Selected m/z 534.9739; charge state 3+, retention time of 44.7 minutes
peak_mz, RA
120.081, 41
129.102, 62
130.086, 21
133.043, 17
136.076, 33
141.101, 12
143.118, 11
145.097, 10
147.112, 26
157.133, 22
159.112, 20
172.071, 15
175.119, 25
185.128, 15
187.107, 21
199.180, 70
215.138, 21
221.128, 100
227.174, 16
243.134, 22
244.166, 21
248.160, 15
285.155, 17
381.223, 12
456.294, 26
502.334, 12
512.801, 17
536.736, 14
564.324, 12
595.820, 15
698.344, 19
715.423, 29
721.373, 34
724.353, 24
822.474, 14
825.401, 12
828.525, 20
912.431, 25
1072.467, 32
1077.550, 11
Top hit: LISVLNK(gg)STGEVTK
Chance of being right: 99%
Modifications: a diglycine remnant of ubiquitin on K7 | Theoretical neutral mass: 1601.8988 Da | Share of listed intensity explained: 29% | Measured neutral mass: 1601.900 Da | Stretches of unproven order: S3-V4, N6-K7, S8-G10, E11-V12
Annotation:
147.112	y(1)
248.160	y(2)
721.373	y(7)
1077.550	y(9)
595.820	y(10)^2
227.174	b(2)
564.324	b(10)^2
129.102	y(1)-18
130.086	y(1)-17
199.180	a(2)

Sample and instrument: Sample from Mus musculus. Recorded for this sample: material: macrophages; treatment: vehicle (PBS); extract: K-ε-GG ubiquitin remnant peptide enrichment. The enzyme used for digestion was trypsin. Peptides were fragmented with HCD and the spectra were recorded on Q Exactive.